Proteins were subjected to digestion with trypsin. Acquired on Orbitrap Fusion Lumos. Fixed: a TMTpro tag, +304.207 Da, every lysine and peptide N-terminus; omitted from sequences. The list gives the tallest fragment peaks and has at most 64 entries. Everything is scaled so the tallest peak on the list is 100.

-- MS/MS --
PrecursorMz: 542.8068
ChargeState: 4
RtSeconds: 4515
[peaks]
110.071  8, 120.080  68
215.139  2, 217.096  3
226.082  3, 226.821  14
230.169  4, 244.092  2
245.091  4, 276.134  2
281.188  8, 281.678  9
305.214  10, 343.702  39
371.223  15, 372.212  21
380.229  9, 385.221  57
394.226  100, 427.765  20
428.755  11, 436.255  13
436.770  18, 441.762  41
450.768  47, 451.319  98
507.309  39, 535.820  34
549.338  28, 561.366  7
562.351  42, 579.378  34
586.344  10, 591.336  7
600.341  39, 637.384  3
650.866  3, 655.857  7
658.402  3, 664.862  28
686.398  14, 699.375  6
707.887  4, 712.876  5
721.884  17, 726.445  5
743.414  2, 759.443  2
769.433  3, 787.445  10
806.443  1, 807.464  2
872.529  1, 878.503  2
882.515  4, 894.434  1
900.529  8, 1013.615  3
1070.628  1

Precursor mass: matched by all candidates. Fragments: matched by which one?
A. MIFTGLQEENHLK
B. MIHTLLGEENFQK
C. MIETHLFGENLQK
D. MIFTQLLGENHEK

It is B, MIHTLLGEENFQK. Ion matches (b and y): 3 for A, 18 for B, 4 for C and 3 for D.

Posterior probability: 99%
Fragment assignments: 451.319 = y1; 579.378 = y2; 726.445 = y3; 436.255 = b1; 549.338 = b2; 686.398 = b3; 343.702 = b3++; 787.445 = b4; 394.226 = b4++; 900.529 = b5; 450.768 = b5++; 1013.615 = b6; 507.309 = b6++; 1070.628 = b7; 535.820 = b7++; 600.341 = b8++; 664.862 = b9++; 721.884 = b10++; 561.366 = y2-H2O; 562.351 = y2-NH3; 281.678 = y2-NH3++; 769.433 = b4-H2O; 385.221 = b4-H2O++; 882.515 = b5-H2O; 441.762 = b5-H2O++; 591.336 = b8-H2O++; 655.857 = b9-H2O++; 712.876 = b10-H2O++; 658.402 = a3; 872.529 = a5; 215.139 = int. TL; 226.082 = int. EN-H2O; 244.092 = int. EN; 276.134 = int. FQ; 110.071 = H immonium; 120.080 = F immonium; 305.214 = tag ion